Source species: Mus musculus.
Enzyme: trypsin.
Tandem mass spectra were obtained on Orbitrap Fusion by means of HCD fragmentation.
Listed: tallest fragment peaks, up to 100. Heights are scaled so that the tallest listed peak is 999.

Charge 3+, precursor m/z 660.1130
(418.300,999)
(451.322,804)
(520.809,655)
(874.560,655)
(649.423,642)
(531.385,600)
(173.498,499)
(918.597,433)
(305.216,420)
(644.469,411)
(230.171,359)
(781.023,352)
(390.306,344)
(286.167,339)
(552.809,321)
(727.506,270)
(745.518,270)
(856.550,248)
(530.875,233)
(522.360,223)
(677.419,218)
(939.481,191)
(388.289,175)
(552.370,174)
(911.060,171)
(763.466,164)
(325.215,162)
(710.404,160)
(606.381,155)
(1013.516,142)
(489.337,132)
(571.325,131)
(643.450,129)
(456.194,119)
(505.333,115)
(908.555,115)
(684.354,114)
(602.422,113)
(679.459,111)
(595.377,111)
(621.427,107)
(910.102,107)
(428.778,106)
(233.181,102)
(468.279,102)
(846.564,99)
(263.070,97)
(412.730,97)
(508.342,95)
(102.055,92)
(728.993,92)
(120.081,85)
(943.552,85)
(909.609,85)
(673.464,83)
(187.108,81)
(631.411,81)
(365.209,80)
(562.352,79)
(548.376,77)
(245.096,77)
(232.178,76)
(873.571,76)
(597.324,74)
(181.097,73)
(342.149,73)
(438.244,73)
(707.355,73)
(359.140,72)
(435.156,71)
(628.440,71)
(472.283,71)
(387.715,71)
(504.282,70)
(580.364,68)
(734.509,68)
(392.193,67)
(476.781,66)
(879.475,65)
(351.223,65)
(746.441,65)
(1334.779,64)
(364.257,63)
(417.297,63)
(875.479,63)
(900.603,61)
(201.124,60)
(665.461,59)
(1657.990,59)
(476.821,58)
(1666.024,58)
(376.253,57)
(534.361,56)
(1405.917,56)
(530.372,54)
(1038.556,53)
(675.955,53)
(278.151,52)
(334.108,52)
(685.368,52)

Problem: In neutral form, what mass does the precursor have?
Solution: 1977.317 Da, from (m/z − 1.00728) × 3.

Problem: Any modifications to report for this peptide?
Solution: Yes, it carries a TMTpro tag on the N-terminus, a TMTpro tag on K4 and a TMTpro tag on K10.

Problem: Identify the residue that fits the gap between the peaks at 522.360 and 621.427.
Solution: Taking the difference yields 99.067, in agreement with valine (V), residue mass 99.068.

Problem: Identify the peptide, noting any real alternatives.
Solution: (+304.21)-LPLK(+304.21)PSLVAK(+304.21) (confidence 99%)

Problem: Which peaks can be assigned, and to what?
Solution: b1 at 418.300, y1 at 451.322, y6 at 918.597, intact tag at 305.216, y9++ at 781.023, a1 at 390.306, b4++ at 530.875, y2 at 522.360, internal PLK(+304.21) at 643.450, y2-NH3 at 505.333, b7++ at 679.459, y3 at 621.427, b8++ at 728.993, b3 at 628.440, y4 at 734.509, y7++ at 675.955